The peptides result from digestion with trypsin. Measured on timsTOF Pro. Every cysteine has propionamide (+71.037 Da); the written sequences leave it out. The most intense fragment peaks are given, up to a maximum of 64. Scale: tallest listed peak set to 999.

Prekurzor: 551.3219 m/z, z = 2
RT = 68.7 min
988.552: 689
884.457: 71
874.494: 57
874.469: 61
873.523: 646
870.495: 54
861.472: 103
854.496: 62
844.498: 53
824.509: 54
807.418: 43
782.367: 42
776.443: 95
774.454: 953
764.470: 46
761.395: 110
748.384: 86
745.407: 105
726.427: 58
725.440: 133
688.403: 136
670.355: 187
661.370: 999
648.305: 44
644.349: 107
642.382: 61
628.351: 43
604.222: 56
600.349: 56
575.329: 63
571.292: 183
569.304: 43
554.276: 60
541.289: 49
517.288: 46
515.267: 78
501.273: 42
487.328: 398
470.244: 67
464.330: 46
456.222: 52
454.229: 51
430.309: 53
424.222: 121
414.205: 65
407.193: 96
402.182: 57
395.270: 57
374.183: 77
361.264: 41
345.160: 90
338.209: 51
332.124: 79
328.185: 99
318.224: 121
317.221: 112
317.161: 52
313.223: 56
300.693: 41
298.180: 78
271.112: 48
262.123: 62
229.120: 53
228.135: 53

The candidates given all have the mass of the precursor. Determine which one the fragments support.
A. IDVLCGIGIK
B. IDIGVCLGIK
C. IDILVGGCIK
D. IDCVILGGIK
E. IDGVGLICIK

(A)

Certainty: very high, 99%
Peak identities: 661.370 y6; 774.454 y7; 988.552 y9; 873.523 y8; 487.328 y5; 317.221 y3; 644.349 y6-NH3; 328.185 b3; 345.160 internal-LCG; 402.182 internal-CGIG; 228.135 internal-GIG; 229.120 b2; 430.309 y4